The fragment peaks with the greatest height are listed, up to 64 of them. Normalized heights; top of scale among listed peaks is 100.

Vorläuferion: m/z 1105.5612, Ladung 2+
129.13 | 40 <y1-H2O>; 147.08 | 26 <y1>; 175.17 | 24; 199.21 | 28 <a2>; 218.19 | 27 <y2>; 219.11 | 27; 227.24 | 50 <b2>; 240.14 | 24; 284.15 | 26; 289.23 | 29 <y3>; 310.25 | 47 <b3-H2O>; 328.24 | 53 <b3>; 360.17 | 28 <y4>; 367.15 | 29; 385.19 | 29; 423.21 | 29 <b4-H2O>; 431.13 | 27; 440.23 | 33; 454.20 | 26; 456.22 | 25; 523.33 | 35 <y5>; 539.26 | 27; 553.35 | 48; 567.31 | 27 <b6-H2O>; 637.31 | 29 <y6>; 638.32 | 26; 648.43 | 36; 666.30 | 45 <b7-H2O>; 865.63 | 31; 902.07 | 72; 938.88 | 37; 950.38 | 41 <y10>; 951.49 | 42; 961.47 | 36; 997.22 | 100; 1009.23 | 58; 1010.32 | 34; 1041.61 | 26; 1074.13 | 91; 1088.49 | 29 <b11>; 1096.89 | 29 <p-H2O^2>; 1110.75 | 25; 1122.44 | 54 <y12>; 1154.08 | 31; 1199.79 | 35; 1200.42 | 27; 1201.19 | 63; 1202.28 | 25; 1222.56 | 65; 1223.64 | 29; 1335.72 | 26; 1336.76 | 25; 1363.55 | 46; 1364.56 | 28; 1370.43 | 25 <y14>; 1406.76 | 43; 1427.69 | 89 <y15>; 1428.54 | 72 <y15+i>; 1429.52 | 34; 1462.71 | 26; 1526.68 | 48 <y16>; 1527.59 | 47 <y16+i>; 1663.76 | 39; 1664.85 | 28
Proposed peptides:
1. IITIGSVVGTM(ox)GN(deam)GGQANYAAAK - 65%
2. IITIGSVVGTM(ox)GNGGQAN(deam)YAAAK - 25%
3. IITIGSVVGTM(ox)GNGGQ(deam)ANYAAAK - 5%
Same sequence; the site is what is uncertain.
Measured neutral mass: 2209.108 Da

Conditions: Cleavage enzyme: trypsin. MS instrument: Orbitrap Fusion | fragmentation: HCD. MS2 resolution: low (0.5 m/z tolerance).